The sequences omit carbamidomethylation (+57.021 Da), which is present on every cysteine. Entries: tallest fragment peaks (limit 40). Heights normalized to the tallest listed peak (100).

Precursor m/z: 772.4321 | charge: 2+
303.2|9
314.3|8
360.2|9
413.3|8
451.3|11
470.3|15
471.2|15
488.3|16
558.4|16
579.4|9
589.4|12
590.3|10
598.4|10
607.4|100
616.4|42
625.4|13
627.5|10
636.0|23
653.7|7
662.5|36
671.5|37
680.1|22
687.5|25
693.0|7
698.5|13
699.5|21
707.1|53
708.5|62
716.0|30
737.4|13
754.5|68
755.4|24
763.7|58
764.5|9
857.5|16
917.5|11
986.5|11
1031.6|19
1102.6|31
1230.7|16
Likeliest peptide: KGKQANTEERKAAL
Estimated confidence: 0.99
Modifications: none
Intensity explained: 47%
Cleavages seen: 11 of 13
Protein match: Gelsolin (GSN, P06396)
Residues: 346-359
Organism: Homo sapiens
Observed mass: 1542.850 Da
Fragment assignments: y5 (558.4), y6 (687.5), y8 (917.5), y9 (1031.6), y10 (1102.6), y11 (1230.7), y12++ (680.1), y13++ (708.5), b3 (314.3), b6 (627.5), b8 (857.5), b9 (986.5), b11++ (636.0), b12++ (671.5), b13++ (707.1), y13-H2O++ (699.5), parent-H2O++ (763.7)

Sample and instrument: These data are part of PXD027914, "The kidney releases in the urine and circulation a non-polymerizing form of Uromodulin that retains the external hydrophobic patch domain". The sample under study is from Homo sapiens. Conditions of this sample: method: Orbitrap Fusion Lumos, chymotrypsin digest, CID. The proteins underwent chymotrypsin digestion. Which fragmentation method? CID. MS2 resolution: low (0.5 m/z tolerance).